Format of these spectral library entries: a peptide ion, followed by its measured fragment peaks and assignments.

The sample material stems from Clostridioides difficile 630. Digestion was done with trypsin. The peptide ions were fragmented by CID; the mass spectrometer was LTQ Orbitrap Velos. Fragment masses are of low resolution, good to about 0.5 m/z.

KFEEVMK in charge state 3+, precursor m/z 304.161
{131.05, 93}  {136.03, 103}  {147.07, 155} [y1]  {175.12, 129}  {189.11, 161} [y3++]  {241.13, 84}
{245.11, 104}  {249.19, 322}  {253.65, 185} [y4++]  {258.38, 151}  {267.64, 325} [b4++]  {275.15, 132}
{276.21, 276} [b2]  {277.15, 354}  {278.15, 999} [y2]  {281.55, 79}  {282.23, 80}  {283.22, 84}
{285.14, 566}  {286.17, 450}  {287.45, 368}  {288.25, 105}  {292.19, 999}  {294.38, 482}
{295.37, 453}  {297.53, 266}  {298.37, 155}  {317.24, 356} [b5++]  {331.24, 806}  {333.59, 136}
{363.45, 79}  {377.23, 364} [y3]  {378.24, 108} [y3 iso1]  {397.47, 192}  {398.44, 106}  {405.11, 119}
{444.35, 121}  {506.14, 82}  {516.32, 89}  {534.28, 640} [b4]
Reliability: confident, 99%

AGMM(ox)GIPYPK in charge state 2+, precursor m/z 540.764
{215.06, 15}  {226.15, 24} [y2-H2O]  {244.13, 186} [y2]  {260.07, 26} [b3]  {276.06, 38}  {407.16, 188} [b4 or y3]
{408.15, 20}  {411.31, 82} [y7++]  {464.16, 38} [b5]  {476.88, 353} [y8++]  {501.26, 35}  {504.30, 999} [y4]
{505.33, 276} [y4 iso1]  {506.29, 16}  {508.97, 169}  {513.24, 153}  {514.28, 44}  {522.24, 36}
{523.22, 35}  {531.71, 91} [precursor-H2O++]  {532.33, 32}  {549.28, 106} [a6]  {550.28, 24}  {559.26, 61} [b6-H2O]
{577.26, 576} [b6]  {578.27, 107} [b6 iso1]  {617.39, 44} [y5]  {618.48, 22} [y5 iso1]  {674.40, 380} [y6]  {675.37, 110} [y6 iso1]
{688.02, 28}  {805.46, 64}  {806.48, 22}  {819.46, 15} [b8-H2O]  {821.45, 160} [y7]  {822.43, 52} [y7 iso1]
{837.34, 391} [b8]  {838.48, 115} [b8 iso1]  {934.46, 26} [b9]  {935.54, 16}
Reliability: probable, 95%
Also possible: AGM(ox)MGIPYPK [unlikely, 5%]

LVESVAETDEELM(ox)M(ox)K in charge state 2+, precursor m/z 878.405
{377.14, 58}  {441.18, 198} [y3]  {482.23, 70}  {490.22, 59}  {510.24, 173} [b5-H2O]  {528.26, 76} [b5]
{554.19, 146} [y4]  {581.31, 123} [b6-H2O]  {599.28, 73} [b6]  {683.29, 140} [y5]  {710.26, 62} [b7-H2O]  {728.34, 93} [b7]
{772.38, 158} [y13++]  {811.34, 91} [b8-H2O]  {812.37, 169} [y6]  {829.28, 82} [b8]  {837.59, 84}  {846.26, 172}
{847.01, 123}  {860.46, 227}  {927.40, 297} [y7]  {928.34, 69} [y7 iso1]  {944.41, 62} [b9]  {1028.43, 503} [y8]
{1029.41, 129} [y8 iso1]  {1055.36, 57} [b10-H2O]  {1139.46, 110} [y9-H2O]  {1157.48, 455} [y9]  {1158.48, 122} [y9 iso1]  {1164.51, 60}
{1184.54, 60} [b11-H2O]  {1202.52, 99} [b11]  {1210.51, 142} [y10-H2O]  {1228.50, 999} [y10]  {1229.45, 276} [y10 iso1]  {1297.53, 94} [b12-H2O]
{1315.57, 202} [b12]  {1316.62, 88} [b12 iso1]  {1327.56, 79} [y11]  {1414.58, 107} [y12]
Reliability: confident, 99%